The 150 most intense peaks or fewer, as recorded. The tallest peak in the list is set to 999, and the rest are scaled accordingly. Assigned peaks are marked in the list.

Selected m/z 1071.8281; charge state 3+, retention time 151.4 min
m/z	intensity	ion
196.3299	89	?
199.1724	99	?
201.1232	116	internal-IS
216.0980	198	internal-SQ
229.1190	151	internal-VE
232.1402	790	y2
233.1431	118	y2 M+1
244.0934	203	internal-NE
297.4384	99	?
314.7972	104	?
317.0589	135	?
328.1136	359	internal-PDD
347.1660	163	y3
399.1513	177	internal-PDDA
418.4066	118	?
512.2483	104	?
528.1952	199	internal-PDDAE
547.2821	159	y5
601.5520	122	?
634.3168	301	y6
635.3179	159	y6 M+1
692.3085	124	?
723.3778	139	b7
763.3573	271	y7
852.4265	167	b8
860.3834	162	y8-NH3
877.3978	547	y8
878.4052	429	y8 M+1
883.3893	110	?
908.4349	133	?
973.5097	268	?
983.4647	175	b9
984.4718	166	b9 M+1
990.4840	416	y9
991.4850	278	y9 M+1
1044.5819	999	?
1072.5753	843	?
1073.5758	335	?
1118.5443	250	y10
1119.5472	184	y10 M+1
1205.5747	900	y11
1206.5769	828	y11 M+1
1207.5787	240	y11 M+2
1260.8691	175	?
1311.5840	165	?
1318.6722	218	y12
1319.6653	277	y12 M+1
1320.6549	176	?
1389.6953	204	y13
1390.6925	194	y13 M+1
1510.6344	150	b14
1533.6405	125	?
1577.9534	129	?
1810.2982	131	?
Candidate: SKGFGFVEMPDDAEANEAISQLNESSLN(deam)GR
Estimated confidence: very strong
Precursor error: +1.8 ppm
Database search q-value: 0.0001
Observed mass: 3212.462 Da

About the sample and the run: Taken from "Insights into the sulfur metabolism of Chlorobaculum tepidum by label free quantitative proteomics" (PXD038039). Sample organism: Chlorobaculum tepidum TLS. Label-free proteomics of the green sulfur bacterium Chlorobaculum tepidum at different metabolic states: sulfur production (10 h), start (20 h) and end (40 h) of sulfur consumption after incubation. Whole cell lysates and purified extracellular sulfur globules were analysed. Recorded for this sample: material: whole cell lysate; time: 20 hours post incubation. The protein sample was treated with trypsin for digestion. Fragmented using HCD.